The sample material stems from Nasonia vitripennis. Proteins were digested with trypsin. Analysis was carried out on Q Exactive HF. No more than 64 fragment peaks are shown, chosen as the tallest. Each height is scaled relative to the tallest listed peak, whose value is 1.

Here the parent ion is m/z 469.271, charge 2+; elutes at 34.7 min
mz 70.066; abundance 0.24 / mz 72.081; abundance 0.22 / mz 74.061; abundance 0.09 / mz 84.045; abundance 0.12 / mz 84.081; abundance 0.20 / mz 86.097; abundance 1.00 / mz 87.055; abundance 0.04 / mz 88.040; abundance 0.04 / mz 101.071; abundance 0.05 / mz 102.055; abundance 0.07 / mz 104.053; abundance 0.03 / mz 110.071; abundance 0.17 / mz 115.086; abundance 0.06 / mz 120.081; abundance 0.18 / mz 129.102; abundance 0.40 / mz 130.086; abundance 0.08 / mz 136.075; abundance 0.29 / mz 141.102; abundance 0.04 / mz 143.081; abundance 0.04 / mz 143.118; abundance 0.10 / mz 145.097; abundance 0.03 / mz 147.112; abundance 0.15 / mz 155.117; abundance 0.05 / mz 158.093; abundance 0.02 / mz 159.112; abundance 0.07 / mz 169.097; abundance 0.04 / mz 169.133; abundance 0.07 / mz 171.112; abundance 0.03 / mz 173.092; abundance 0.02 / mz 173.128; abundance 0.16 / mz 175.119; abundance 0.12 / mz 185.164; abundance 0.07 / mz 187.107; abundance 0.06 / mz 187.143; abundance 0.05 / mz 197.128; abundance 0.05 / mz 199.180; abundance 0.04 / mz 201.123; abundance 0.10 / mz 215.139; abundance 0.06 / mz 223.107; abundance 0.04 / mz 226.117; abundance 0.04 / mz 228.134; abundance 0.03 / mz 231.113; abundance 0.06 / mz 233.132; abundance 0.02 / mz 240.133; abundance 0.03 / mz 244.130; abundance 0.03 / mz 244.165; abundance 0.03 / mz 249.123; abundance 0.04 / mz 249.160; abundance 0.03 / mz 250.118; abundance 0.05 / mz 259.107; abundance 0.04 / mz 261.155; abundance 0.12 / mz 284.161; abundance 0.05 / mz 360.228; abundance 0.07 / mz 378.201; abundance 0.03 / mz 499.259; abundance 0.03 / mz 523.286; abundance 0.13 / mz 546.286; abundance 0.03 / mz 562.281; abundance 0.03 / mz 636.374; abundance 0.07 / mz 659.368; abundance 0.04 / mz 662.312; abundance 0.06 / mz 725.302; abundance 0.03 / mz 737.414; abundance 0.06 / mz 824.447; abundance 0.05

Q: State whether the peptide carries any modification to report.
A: No reportable modification.

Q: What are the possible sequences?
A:
1) LSTLYVNK (confidence 0.99)

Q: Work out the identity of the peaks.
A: 72.081 imm. V, 74.061 imm. T, 84.081 imm. K-NH3, 86.097 imm. L/I, 87.055 imm. N, 129.102 y1-H2O, 130.086 y1-NH3, 136.075 imm. Y, 147.112 y1, 173.128 a2, 187.143 internal-TL-CO, 197.128 internal-TL-H2O, 201.123 b2, 215.139 internal-TL, 244.130 y2-NH3, 261.155 y2, 284.161 b3-H2O, 360.228 y3, 378.201 internal-TLY, 523.286 y4, 636.374 y5, 659.368 b6-H2O, 737.414 y6, 824.447 y7